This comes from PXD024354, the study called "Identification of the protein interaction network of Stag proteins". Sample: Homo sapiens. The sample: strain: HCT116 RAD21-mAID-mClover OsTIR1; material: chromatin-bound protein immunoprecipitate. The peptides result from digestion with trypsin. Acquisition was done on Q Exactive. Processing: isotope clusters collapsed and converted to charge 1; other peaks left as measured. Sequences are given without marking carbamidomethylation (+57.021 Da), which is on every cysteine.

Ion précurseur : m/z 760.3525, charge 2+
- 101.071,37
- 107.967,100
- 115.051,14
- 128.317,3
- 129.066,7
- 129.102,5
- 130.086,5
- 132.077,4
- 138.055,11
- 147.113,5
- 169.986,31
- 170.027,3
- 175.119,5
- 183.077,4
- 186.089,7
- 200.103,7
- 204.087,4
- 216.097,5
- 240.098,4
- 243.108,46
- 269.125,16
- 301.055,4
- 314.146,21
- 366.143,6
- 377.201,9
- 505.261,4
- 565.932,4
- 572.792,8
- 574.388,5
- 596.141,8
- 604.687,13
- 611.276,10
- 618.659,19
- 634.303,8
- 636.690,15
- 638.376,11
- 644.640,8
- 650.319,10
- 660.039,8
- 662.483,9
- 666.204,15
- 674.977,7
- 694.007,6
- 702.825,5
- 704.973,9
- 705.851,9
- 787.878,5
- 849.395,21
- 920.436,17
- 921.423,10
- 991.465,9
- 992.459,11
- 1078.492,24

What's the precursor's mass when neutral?
1518.690 Da. Working: subtract the proton mass 1.00728 from the m/z, then multiply by 2.

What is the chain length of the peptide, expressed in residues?
Residues: 16.

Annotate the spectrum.
mz,ion
147.113,y1
377.201,y3
505.261,y4
634.303,y5
849.395,y8
920.436,y9
991.465,y10
1078.492,y11
115.051,b2
243.108,b3
314.146,b4
129.102,y1-H2O
130.086,y1-NH3
216.097,ASG internal
101.071,imm. Q

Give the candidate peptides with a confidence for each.
- GGQAQSAASGAEQTEK (very high)

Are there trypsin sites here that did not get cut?
It has none.

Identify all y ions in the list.
y1, y3, y4, y5, y8, y9, y10 and y11.

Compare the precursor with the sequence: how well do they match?
The expected m/z is 760.3528, making the error -0.4 ppm.